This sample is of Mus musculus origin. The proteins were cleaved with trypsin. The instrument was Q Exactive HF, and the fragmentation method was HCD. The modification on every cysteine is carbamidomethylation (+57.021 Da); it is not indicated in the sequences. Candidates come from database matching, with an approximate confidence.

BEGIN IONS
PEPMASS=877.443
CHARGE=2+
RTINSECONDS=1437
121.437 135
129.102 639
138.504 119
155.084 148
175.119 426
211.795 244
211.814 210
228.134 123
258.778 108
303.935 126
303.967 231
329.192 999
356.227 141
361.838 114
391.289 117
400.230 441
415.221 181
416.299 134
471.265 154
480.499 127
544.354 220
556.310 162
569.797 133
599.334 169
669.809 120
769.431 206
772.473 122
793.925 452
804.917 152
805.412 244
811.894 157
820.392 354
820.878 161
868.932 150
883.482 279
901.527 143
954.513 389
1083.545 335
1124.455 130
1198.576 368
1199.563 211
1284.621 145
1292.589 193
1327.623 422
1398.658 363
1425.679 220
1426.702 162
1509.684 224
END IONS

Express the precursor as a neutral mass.
Neutral mass = 2 × (m/z − 1.00728) = 1752.871 Da.

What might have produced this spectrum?
KVQAEDEANGLQAAPGR (confident, 99%)

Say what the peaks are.
| m/z | ion |
|---|---|
| 329.192 | y3+ |
| 400.230 | y4+ |
| 175.119 | y1+ |
| 1327.623 | y13+ |
| 954.513 | y10+ |
| 1198.576 | y12+ |
| 1398.658 | y14+ |
| 1083.545 | y11+ |
| 883.482 | y9+ |
| 1509.684 | y15-NH3+ |
| 1425.679 | b14+ |
| 769.431 | y8+ |
| 599.334 | y6+ |
| 556.310 | b5+ |
| 471.265 | y5+ |
| 868.932 | precursor-NH3++ |
| 356.227 | b3+ |
| 228.134 | VQ internal |

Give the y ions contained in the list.
y1, y3, y4, y5, y6, y8, y9, y10, y11, y12, y13 and y14.

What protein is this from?
CAP-Gly domain-containing linker protein 1 (Clip1, Q922J3), residues 127 to 143.